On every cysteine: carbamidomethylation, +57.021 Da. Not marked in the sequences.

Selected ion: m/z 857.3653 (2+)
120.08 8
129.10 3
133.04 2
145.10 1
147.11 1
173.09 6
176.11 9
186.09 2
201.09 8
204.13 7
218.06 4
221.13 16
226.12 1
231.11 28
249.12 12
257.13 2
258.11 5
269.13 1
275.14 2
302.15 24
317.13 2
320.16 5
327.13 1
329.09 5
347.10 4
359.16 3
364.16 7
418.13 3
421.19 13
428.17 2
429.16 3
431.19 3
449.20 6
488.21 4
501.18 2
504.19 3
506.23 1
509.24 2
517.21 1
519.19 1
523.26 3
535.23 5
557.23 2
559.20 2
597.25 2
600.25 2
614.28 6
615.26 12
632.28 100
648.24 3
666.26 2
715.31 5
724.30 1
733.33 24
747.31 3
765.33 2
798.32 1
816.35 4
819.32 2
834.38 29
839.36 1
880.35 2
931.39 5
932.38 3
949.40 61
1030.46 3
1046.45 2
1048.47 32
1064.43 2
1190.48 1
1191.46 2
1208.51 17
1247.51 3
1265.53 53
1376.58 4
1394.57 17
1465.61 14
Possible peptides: {"FTAEGCVDTTPNGCGK": "99%"}
Elemental formula: C69H108N20O27S2; Error: +1.5 ppm; Bonds covered: 14 of 15; Protein match: Uncharacterized protein (SMACR_08998, A0A8S9A0Z3); Cleavage: one end was not made by the enzyme; Residues whose order the peaks leave open: F1-T2
Fragment assignments:
- 147.11: y1
- 204.13: y2
- 364.16: y3
- 421.19: y4
- 535.23: y5
- 632.28: y6
- 733.33: y7
- 834.38: y8
- 949.40: y9
- 1048.47: y10
- 1208.51: y11
- 1265.53: y12
- 1394.57: y13
- 1465.61: y14
- 249.12: b2
- 320.16: b3
- 449.20: b4
- 506.23: b5
- 666.26: b6
- 765.33: b7
- 880.35: b8
- 129.10: y1-H2O
- 615.26: y6-NH3
- 931.39: y9-H2O
- 932.38: y9-NH3
- 1030.46: y10-H2O
- 1190.48: y11-H2O
- 1247.51: y12-H2O
- 724.30: y14-H2O++
- 231.11: b2-H2O
- 302.15: b3-H2O
- 431.19: b4-H2O
- 488.21: b5-H2O
- 648.24: b6-H2O
- 747.31: b7-H2O
- 1064.43: b10-H2O
- 221.13: a2
- 145.10: internal TA-CO
- 173.09: internal TA
- 201.09: internal AE
- 218.06: internal GC
- 258.11: internal AEG
- 269.13: internal PNG
- 317.13: internal GCV
- 329.09: internal EGC-H2O
- 347.10: internal EGC
- 429.16: internal PNGC
- 133.04: imm C(cam)

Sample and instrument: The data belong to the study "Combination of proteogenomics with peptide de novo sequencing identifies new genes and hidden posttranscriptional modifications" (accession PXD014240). The origin of the sample is Sordaria macrospora. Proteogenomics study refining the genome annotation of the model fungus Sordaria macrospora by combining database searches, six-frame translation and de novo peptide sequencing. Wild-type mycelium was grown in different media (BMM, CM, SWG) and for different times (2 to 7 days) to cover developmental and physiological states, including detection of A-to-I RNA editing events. The sample: strain: R19027 (wild type); genotype: wild type; genome: PRJNA391581; material: mycelium; time: 7 days; medium: BMM liquid medium; method: trypsin digestion, pH 8. Peptides were produced with trypsin as the protease.